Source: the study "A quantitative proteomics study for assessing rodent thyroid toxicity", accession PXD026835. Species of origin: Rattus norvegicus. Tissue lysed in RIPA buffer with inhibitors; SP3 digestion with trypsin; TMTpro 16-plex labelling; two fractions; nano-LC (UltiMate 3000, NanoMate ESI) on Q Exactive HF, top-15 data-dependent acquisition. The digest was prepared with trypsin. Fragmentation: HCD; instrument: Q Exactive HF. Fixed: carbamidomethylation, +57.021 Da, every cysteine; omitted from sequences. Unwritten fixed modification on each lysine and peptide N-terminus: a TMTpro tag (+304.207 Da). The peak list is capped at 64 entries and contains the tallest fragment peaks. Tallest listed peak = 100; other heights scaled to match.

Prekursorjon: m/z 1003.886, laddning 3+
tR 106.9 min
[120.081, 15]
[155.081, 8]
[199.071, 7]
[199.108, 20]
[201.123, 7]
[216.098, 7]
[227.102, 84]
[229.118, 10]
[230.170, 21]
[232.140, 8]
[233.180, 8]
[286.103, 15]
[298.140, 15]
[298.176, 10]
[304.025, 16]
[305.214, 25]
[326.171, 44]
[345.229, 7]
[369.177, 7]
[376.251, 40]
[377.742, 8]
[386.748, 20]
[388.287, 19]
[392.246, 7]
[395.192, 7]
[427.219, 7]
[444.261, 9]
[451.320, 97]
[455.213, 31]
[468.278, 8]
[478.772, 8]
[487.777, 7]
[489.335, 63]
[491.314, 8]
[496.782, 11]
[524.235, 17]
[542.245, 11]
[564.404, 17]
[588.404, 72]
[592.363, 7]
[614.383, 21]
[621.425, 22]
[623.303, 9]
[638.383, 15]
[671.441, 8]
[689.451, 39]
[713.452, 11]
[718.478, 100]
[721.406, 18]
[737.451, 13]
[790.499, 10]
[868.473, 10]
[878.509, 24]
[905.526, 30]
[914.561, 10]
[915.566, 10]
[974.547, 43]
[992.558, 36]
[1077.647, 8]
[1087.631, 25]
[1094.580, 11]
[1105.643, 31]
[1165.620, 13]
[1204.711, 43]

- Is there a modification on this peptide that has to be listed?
  No, nothing to report.

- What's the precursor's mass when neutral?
  Neutral mass: 3008.636 Da; formula: (m/z − 1.00728) × 3.

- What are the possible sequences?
  AIVTTDSLVPEVESVASECPGLK
Reliability: high
Close rivals: none

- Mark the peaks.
  718.478 (y4), 451.320 (y1), 227.102 (int. PE), 588.404 (b3), 489.335 (b2), 326.171 (int. VPE), 974.547 (b7-H2O), 1204.711 (b9), 376.251 (b1), 689.451 (b4), 992.558 (b7), 455.213 (int. PEVE), 1105.643 (b8), 905.526 (b6), 1087.631 (b8-H2O), 305.214 (cleaved tag), 878.509 (y5), 621.425 (y3), 199.108 (int. PE-CO), 564.404 (y2), 1165.620 (y8), 1094.580 (y7), 542.245 (int. PEVES), 229.118 (int. EV), 790.499 (b5), 671.441 (b4-H2O), 1077.647 (a8), 155.081 (int. PG), 201.123 (int. VT)

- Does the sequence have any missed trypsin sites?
  Missed sites: 0.

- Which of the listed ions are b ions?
  b1, b2, b3, b4, b5, b6, b7, b8 and b9.